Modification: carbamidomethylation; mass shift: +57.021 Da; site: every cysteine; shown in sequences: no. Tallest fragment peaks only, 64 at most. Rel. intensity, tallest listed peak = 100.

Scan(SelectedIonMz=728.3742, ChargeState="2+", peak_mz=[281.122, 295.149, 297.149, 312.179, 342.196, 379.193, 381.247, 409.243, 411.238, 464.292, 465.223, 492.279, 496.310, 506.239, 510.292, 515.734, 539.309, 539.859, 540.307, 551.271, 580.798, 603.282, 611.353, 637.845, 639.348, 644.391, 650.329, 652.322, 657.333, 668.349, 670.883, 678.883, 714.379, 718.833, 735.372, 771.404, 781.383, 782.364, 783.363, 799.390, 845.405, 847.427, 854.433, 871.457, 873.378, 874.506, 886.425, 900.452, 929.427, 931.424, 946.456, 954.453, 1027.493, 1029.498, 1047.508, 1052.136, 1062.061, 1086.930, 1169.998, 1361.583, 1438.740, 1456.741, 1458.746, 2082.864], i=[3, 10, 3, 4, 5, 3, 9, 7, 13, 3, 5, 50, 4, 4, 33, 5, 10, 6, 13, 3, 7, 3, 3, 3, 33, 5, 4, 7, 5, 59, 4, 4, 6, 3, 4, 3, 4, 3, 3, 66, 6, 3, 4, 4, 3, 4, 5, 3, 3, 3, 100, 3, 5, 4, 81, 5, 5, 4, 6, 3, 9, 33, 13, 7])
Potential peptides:
1) [Glu->pyro-Glu]-EALLTFMEQVHR (70%)
2) other (30%)
Neutral mass: 1454.734 Da
Fragment matches: 312.179 is y2, 539.309 is y4, 668.349 is y5, 799.390 is y6, 946.456 is y7, 1047.508 is y8, 580.798 is y9^2, 409.243 is b4, 510.292 is b5, 295.149 is y2-17, 650.329 is y5-18, 781.383 is y6-18, 782.364 is y6-17, 929.427 is y7-17, 465.223 is y7-17^2, 1029.498 is y8-18, 492.279 is b5-18, 639.348 is b6-18, 1027.493 is b9-18

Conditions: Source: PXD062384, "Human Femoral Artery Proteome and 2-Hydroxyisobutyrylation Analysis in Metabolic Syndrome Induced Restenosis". Sample from Homo sapiens. Proteins were subjected to digestion with trypsin. Mass spectrometer used: timsTOF Pro. Fragment m/z values are singly charged equivalents where a charge could be assigned, and as recorded otherwise.